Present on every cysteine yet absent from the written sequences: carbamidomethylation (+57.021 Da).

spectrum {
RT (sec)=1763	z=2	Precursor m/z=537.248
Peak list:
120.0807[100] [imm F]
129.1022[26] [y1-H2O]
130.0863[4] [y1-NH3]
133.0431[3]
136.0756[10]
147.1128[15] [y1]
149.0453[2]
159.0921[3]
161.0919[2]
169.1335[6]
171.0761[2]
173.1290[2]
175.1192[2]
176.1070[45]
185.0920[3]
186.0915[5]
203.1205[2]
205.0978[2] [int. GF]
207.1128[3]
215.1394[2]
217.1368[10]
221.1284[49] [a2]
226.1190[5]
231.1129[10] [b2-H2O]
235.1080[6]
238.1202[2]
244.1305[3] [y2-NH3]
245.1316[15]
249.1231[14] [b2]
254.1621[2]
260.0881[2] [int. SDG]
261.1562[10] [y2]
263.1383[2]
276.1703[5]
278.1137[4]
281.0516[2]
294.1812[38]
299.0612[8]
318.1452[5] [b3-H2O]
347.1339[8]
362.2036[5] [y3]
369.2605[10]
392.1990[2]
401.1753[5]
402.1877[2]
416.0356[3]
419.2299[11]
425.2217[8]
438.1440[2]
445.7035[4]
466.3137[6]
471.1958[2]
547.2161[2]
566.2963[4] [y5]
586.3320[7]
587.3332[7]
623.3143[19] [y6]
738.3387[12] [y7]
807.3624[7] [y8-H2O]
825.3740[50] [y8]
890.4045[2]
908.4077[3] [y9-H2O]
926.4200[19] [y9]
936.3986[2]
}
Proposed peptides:
1. FTSDGFGTNK	near certain, 99%
Modifications: none | Chemical formula: C47H68N12O17 | Bond coverage: 8 of 9 | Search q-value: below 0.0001 | Neutral mass: 1072.481 Da | Stretches of unproven order: F6-G7

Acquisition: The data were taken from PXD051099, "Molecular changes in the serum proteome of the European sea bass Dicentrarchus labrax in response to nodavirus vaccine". Organism(s): Dicentrarchus labrax. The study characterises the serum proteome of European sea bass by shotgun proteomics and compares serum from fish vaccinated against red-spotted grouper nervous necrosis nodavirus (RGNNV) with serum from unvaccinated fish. The sample: material: blood serum. Protease used: trypsin. Measured on Orbitrap Exploris 480.